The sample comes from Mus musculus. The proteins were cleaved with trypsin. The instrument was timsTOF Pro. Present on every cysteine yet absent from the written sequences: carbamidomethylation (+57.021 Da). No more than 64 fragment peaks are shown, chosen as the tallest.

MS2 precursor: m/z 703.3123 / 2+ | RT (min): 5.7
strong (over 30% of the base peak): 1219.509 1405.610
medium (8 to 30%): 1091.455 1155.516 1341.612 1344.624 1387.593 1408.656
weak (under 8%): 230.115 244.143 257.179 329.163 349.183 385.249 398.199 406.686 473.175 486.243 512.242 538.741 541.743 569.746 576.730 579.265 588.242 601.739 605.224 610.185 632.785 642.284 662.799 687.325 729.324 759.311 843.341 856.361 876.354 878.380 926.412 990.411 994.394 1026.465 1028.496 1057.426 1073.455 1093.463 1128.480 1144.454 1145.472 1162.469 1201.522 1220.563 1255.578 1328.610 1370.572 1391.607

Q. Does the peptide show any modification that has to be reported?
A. Yes. On the peptide: oxidation on M7.

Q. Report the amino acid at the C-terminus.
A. R = arginine.

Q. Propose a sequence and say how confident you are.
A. SVGATNM[Oxidation]NEHSSR
P(correct): 99%

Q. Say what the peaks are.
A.
mz,ion
230.12,int GAT
244.14,y2-H2O
349.18,y3
398.20,b5-H2O
486.24,y4
512.24,b6-H2O
601.74,y11-NH3(2+)
729.32,y6
876.35,y7
990.41,y8
1057.43,b10
1073.46,y9-H2O
1091.46,y9
1144.45,b11
1145.47,y10-NH3
1155.52,y11-CH4SO
1162.47,y10
1201.52,y11-H2O
1219.51,y11
1405.61,precursor